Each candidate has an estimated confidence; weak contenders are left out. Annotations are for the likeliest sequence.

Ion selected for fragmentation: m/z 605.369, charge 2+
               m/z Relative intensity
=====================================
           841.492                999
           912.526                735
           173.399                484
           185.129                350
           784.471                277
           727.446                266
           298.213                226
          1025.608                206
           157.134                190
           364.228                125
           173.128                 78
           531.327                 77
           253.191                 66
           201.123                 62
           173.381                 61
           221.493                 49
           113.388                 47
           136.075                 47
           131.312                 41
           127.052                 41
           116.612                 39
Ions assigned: 841.49 is y9; 912.53 is y10; 185.13 is b2; 784.47 is y8; 727.45 is y7; 298.21 is b3; 1025.61 is y11; 157.13 is a2; 364.23 is y7^2; 531.33 is y5
Best hit: IALAGGPVGIVSR - near certain, 99%
Chemical formula: C54H96N16O15
Intensity explained: 77%
Cleavages seen: 6 of 12
Organism: Ferrimicrobium acidiphilum
Termini: one end was not made by the enzyme
Residues the ladder does not order: I1-A2, P7-V8, G9-R13

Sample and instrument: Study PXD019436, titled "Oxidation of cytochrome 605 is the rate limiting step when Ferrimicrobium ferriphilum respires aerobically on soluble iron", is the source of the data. Organism(s): Ferrimicrobium acidiphilum DSM 19497. Recorded for this sample: run type: fraction series; strain: DSM 19497; material: cells; fraction: basic reverse phase fraction 12. For digestion, trypsin was used. Acquisition details: instrument Orbitrap Fusion, fragmentation HCD.